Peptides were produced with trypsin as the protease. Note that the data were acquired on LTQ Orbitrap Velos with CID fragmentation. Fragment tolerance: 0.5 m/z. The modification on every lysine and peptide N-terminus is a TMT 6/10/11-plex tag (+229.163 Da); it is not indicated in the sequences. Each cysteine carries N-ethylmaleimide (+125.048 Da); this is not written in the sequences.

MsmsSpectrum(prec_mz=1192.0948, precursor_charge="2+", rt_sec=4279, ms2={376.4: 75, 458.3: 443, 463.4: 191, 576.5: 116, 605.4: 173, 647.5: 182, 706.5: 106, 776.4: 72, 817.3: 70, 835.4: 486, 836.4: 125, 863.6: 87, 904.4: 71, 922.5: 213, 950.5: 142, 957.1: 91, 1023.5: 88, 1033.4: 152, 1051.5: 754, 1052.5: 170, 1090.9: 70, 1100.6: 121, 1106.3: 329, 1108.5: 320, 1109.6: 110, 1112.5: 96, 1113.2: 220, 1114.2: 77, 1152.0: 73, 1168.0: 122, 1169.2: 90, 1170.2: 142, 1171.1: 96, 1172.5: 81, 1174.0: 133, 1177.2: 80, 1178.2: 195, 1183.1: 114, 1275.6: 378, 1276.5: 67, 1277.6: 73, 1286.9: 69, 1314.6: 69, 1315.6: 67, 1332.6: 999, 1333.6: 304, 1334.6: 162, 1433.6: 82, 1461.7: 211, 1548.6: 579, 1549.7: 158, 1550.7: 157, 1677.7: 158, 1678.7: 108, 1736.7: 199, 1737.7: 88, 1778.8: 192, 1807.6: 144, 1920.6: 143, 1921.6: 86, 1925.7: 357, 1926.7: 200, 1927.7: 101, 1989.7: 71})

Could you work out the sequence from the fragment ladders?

At charge 2+, a precursor m/z of 1192.0948 gives a neutral mass of 2382.175 Da.

y ions, from the C-terminus, starting at water plus a proton (19.018):
y1 376.4: +357.4 = K(+229.16)
y2 463.4: +87.0 = S
y3 576.5: +113.1 = L/I
y4 647.5: +71.0 = A
y5 776.4: +128.9 = E
y6 863.6: +87.2 = S
y7 950.5: +86.9 = S
y9 1275.6: +325.1 = a gap (could be C(+125.05) + P, in either order)
y10 1332.6: +57.0 = G
y11 1461.7: +129.1 = E
y12 1548.6: +86.9 = S
y13 1677.7: +129.1 = E
y14 1778.8: +101.1 = T
y15 1925.7: +146.9 = F
From the final y ion to the full peptide (MH+): 457.5 = a gap, not read here

Beginning at a proton (1.007), read the b ions from the N-terminus:
b ion 458.3: +457.3 = a gap, not read here
b ion 605.4: +147.1 = F
b ion 706.5: +101.1 = T
b ion 835.4: +128.9 = E
b ion 922.5: +87.1 = S
b ion 1051.5: +129.0 = E
b ion 1108.5: +57.0 = G
b ion 1433.6: +325.1 = a gap (could be C(+125.05) + P, in either order)
b ion 1736.7: +303.1 = a gap (could be F + R, or M(+15.99) + R, in either order)
b ion 1807.6: +70.9 = A
Gap between the last b ion and the whole peptide (MH+, less water): 557.6 = a gap, not read here

Partial sequence: [gap 457.3]FTESEG[gap 325.1]SSEALSK. Mass does not tell L from I, so L stands for either.

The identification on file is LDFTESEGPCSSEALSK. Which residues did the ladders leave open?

The gap of 457.3 is (+229.16)-LD, calculated 457.274.
The gap of 325.1 is PC(+125.05), calculated 325.110.
The whole peptide comes to 2382.167 Da, against 2382.175 measured.

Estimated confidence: 99%
Ion assignments:
376.4	y1
458.3	b2
463.4	y2
576.5	y3
605.4	b3
647.5	y4
706.5	b4
776.4	y5
817.3	b5-H2O
835.4	b5
836.4	b5 isotope
863.6	y6
904.4	b6-H2O
922.5	b6
950.5	y7
1023.5	a7
1033.4	b7-H2O
1051.5	b7
1052.5	b7 isotope
1108.5	b8
1109.6	b8 isotope
1183.1	prec-H2O++
1275.6	y9
1276.5	y9 isotope
1314.6	y10-H2O
1332.6	y10
1333.6	y10 isotope
1433.6	b10
1461.7	y11
1548.6	y12
1549.7	y12 isotope
1677.7	y13
1678.7	y13 isotope
1736.7	b13
1737.7	b13 isotope
1778.8	y14
1807.6	b14
1925.7	y15
1926.7	y15 isotope
1989.7	b16-H2O